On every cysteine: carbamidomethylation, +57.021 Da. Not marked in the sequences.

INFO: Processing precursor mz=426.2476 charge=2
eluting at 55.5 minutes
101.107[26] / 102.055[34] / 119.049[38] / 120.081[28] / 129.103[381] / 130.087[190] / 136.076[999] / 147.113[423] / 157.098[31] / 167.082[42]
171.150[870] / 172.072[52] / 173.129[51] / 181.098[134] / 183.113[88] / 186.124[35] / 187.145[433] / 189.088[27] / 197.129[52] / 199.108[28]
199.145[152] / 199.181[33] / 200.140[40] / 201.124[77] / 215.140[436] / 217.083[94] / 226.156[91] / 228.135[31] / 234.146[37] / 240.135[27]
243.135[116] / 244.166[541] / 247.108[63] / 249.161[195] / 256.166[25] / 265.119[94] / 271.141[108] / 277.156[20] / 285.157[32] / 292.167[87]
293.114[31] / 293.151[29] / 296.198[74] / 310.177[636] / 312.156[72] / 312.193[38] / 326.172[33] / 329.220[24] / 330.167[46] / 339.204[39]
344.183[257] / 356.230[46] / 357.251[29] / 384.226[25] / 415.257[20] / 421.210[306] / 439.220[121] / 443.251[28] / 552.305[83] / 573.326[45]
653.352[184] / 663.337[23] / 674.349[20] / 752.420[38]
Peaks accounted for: 147.113 y1, 310.177 y2, 439.220 y3, 552.305 y4, 653.352 y5, 752.420 y6, 199.145 b2, 129.103 y1-18, 130.087 y1-17, 292.167 y2-18, 293.151 y2-17, 421.210 y3-18, 171.150 a2, 173.129 VT-28 internal, 183.113 VT-18 internal, 187.145 TL-28 internal, 197.129 TL-18 internal, 201.124 VT internal, 215.140 TL internal, 243.135 LE internal, 265.119 EY-28 internal, 293.114 EY internal, 326.172 TLE-18 internal, 344.183 TLE internal, 443.251 VTLE internal, 101.107 immonium K, 102.055 immonium E, 136.076 immonium Y
Peptide: VVTLEYK
Match probability: 99%
Modified residues: none
Formula: C40H66N8O12
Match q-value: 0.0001
Species: Fusobacterium nucleatum
Stretches of unproven order: none

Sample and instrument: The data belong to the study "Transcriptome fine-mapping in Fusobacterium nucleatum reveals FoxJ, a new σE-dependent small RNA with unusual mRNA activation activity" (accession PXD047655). The analysed material came from Fusobacterium nucleatum subsp. nucleatum ATCC 23726. The protein sample was treated with trypsin for digestion. Spectra were acquired by HCD fragmentation; the instrument was Orbitrap Fusion.